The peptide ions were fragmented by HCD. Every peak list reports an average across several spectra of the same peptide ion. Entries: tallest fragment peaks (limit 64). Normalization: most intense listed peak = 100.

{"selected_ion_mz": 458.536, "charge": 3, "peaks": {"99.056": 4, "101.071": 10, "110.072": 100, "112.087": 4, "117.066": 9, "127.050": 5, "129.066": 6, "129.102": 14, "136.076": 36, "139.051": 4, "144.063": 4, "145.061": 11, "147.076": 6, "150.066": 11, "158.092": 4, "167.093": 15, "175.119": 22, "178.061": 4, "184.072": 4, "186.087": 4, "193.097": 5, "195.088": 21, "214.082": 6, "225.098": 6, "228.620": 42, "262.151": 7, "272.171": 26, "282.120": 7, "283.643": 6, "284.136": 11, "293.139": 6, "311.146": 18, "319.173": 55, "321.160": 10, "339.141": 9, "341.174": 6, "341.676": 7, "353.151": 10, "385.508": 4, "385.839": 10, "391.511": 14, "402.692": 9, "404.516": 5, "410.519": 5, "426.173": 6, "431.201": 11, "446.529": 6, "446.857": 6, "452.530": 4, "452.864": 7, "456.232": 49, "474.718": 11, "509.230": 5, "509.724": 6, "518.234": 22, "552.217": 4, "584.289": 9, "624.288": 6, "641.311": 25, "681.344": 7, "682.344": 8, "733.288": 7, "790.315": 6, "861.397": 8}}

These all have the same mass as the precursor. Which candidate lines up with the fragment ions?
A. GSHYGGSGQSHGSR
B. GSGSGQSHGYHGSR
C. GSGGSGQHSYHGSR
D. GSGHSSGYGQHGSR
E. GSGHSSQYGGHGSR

Answer: D (GSGHSSGYGQHGSR). Matched b and y ions by option: 7 for A, 6 for B, 6 for C, 18 for D and 12 for E.

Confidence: high
Fragment assignments: Imm-Q = 101.071; Imm-H = 110.072; Imm-R-NH3 = 112.087; a2 = 117.066; b2-H2O = 127.050; Imm-Y = 136.076; b2 = 145.061; y1-NH3 = 158.092; int GH-CO = 167.093; y1 = 175.119; b3-H2O = 184.072; int GQ = 186.087; int GH = 195.088; int HS = 225.098; y4++ = 228.620; y2 = 262.151; int SGH = 282.120; y5-H2O++ = 283.643; y5-NH3++ = 284.136; a4 = 311.146; y3 = 319.173; y6++ = 321.160; b4 = 339.141; y11+++ = 391.511; y7++ = 402.692; y12+++ = 410.519; b5 = 426.173; y8++ = 431.201; parent-H2O+++ = 452.530; parent-NH3+++ = 452.864; y4 = 456.232; y9++ = 474.718; y10-H2O++ = 509.230; y10-NH3++ = 509.724; y10++ = 518.234; b7-H2O = 552.217; y5 = 584.289; y6-NH3 = 624.288; y6 = 641.311; b8 = 733.288; b9 = 790.315; y8 = 861.397